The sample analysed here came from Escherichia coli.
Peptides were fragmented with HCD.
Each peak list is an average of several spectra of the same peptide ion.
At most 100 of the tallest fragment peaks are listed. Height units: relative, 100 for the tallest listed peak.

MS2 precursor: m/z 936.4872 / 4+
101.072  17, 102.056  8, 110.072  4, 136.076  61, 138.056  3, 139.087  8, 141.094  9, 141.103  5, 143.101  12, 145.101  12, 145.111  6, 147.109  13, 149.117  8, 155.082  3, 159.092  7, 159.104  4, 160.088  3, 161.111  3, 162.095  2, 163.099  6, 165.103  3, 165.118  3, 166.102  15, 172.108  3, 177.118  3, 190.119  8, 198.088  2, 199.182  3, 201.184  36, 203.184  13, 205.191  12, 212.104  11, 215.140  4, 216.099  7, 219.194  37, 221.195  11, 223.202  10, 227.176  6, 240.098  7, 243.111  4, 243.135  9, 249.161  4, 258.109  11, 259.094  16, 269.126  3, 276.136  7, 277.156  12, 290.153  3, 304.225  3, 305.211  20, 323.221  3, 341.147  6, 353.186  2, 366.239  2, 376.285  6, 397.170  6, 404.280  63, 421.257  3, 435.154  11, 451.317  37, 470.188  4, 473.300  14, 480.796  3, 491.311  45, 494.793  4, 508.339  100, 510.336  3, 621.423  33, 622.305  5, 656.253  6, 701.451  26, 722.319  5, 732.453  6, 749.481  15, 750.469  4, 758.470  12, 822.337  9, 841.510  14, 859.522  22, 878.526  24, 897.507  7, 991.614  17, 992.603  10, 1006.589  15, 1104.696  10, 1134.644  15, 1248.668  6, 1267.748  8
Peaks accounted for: imm Q = 101.072 | imm E = 102.056 | imm Y = 136.076 | int GP = 155.082 | int NT-H2O = 198.088 | int LI-CO = 199.182 | int PN = 212.104 | int IE-CO = 215.140 | int NT = 216.099 | int LI = 227.176 | int EQ-H2O = 240.098 | int QN = 243.111 | int IE = 243.135 | int LY-CO = 249.161 | int EQ = 258.109 | int EE = 259.094 | int GPN = 269.126 | int FQ = 276.136 | int LY = 277.156 | cleaved tag = 305.211 | int PNE = 341.147 | a1 = 376.285 | b1 = 404.280 | y1 = 451.317 | int PNEE = 470.188 | b2-H2O = 473.300 | b2 = 491.311 | y2 = 508.339 | y3 = 621.423 | int PNEEAD = 656.253 | b4 = 701.451 | y4-NH3 = 732.453 | y4 = 749.481 | b5 = 758.470 | b6-H2O = 841.510 | b6 = 859.522 | y5 = 878.526 | y6 = 991.614 | y6 iso1 = 992.603 | b7 = 1006.589 | y7 = 1104.696 | b8 = 1134.644 | y8 = 1267.748
Possible sequences:
1. (+304.21)-VSPIGTFQNTDN(+0.98)GPNEEADALYLIEQLGK(+304.21) - 0.80
2. (+304.21)-VSPIGTFQNTDNGPN(+0.98)EEADALYLIEQLGK(+304.21) - 0.15
The fragments leave the site open.
Taxon: Escherichia coli